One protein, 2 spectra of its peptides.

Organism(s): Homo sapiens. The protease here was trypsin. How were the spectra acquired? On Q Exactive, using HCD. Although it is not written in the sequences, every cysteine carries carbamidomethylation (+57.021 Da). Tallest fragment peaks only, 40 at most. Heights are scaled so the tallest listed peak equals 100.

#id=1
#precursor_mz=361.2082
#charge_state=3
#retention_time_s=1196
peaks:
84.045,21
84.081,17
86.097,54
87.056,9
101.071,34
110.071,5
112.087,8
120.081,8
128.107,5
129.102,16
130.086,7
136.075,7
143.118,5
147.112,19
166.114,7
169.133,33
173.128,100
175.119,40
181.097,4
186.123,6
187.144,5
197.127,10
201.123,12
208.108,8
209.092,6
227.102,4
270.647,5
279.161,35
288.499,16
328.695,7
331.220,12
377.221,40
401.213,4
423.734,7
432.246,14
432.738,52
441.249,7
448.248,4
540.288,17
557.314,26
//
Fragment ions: {"175.119": "y1", "331.220": "y2", "166.114": "y2 2+", "557.314": "y4", "279.161": "y4 2+", "328.695": "y5 2+", "377.221": "y6 2+", "441.249": "y7 2+", "201.123": "b2", "540.288": "y4-NH3", "270.647": "y4-NH3 2+", "432.246": "y7-H2O 2+", "432.738": "y7-NH3 2+", "173.128": "a2", "169.133": "internal-PV-CO", "197.127": "internal-PV", "209.092": "internal-PE-H2O", "227.102": "internal-PE", "84.045": "immonium E-H2O", "86.097": "immonium L/I", "101.071": "immonium Q", "112.087": "immonium R-NH3"}
Top candidate: SLQPVPERR, probability 0.99

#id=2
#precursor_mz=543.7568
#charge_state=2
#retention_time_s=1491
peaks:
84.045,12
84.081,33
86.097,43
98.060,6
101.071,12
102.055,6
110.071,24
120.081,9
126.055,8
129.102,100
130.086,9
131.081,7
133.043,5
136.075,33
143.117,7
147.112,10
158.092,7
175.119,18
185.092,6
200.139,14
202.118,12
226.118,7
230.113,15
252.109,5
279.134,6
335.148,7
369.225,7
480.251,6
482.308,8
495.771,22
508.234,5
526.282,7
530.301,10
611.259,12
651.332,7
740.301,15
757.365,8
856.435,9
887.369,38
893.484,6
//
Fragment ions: {"175.119": "y1", "335.148": "y2", "611.259": "y4", "740.301": "y5", "887.369": "y6", "508.234": "y7 2+", "200.139": "b2", "158.092": "y1-NH3", "230.113": "b4-NH3 2+", "84.045": "immonium E-H2O", "84.081": "immonium K-NH3", "102.055": "immonium E", "120.081": "immonium F", "133.043": "immonium C(cam)"}
Top candidate: AKFEFECR, probability 0.99

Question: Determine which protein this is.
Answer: Xaa-Pro aminopeptidase 3 (XPNPEP3, Q9NQH7).

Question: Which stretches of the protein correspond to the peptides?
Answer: SLQPVPERR (32-40), AKFEFECR (284-291).

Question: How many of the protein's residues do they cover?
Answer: 17 out of 507 residues (3%).